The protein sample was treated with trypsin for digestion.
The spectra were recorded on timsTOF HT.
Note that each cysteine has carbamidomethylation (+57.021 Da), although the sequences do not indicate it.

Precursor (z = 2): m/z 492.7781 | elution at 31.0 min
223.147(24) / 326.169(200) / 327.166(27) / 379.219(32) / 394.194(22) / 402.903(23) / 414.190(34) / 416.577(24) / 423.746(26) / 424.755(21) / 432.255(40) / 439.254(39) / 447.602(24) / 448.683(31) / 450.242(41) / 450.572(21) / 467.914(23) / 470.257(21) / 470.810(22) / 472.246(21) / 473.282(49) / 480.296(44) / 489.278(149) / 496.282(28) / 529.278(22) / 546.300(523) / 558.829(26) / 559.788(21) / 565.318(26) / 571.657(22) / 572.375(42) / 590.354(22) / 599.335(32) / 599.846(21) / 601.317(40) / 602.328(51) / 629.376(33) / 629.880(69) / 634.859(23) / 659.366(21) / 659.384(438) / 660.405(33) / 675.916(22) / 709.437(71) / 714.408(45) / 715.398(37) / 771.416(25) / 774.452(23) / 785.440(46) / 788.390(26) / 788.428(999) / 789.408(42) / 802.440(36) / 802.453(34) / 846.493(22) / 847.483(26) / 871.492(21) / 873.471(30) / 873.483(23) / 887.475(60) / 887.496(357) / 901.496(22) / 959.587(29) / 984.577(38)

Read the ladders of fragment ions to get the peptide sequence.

The 2+ precursor ion, m/z 492.7781, has neutral mass 983.542 Da.

y series, C-terminal end first, starting from the mass of water plus a proton (19.018):
y ion 432.255: +413.237 = an open gap
y ion 489.278: +57.023 = G
y ion 546.300: +57.022 = G
y ion 659.384: +113.084 = L/I
y ion 788.428: +129.044 = E
y ion 887.496: +99.068 = V
The last y ion falls 97.05 short of MH+, which corresponds to P

b series (read from the N-terminus; start 1.007, a proton):
b ion 326.169: +325.162 = an open gap
b ion 439.254: +113.085 = L/I
b ion 496.282: +57.028 = G

Together the steps give PVELGG{413.237}, with each open stretch written as its mass. Mass does not tell L from I, so L stands for either.

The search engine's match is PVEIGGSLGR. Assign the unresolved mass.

The gap of 413.237 is SLGR, calculated 413.239.
Calculated mass 983.540 Da; observed 983.542 Da.

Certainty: near certain
Fragment matches:
mz,ion
326.17,b3
432.26,y4
439.25,b4
472.25,y5-NH3
489.28,y5
496.28,b5
529.28,y6-NH3
546.30,y6
659.38,y7
788.43,y8
887.50,y9